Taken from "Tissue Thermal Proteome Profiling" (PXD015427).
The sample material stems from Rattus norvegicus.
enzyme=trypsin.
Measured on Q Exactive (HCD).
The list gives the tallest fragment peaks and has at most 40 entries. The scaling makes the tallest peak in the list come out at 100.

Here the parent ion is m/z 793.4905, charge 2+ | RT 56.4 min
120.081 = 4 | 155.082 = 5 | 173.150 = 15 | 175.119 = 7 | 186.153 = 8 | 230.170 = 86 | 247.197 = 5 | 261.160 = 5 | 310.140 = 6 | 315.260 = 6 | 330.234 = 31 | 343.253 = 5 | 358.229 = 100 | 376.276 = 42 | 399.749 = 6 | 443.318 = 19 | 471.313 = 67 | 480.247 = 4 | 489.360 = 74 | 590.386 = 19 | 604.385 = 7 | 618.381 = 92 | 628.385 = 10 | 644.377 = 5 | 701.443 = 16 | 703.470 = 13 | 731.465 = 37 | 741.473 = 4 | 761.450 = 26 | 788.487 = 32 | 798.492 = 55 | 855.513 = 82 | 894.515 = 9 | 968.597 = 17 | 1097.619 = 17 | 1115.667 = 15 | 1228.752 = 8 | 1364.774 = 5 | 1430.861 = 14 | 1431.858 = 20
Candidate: [+229.1629]-QIFIGPPDIK[+229.1629] (99%)
Modified residues: a TMT 6/10/11-plex tag on the N-terminus and a TMT 6/10/11-plex tag on K10; Calculated mass: 1584.9645 Da; Precursor error: +1.2 ppm; Matched intensity: 86%; Backbone bonds with an ion: 9 of 9; Species: Rattus norvegicus; Measured neutral mass: 1584.966 Da; Order not fixed by the main ion series: none
Peak assignments: 120.081 (imm(F)), 155.082 (int(GP)), 230.170 (intact tag), 261.160 (int(IF)), 310.140 (int(PPD)), 330.234 (a_1), 358.229 (b_1), 376.276 (y_1), 399.749 (y_5++), 443.318 (a_2), 471.313 (b_2), 489.360 (y_2), 590.386 (a_3), 604.385 (y_3), 618.381 (b_3), 701.443 (y_4), 703.470 (a_4), 731.465 (b_4), 788.487 (b_5), 798.492 (y_5), 855.513 (y_6), 968.597 (y_7), 1097.619 (b_8), 1115.667 (y_8), 1228.752 (y_9)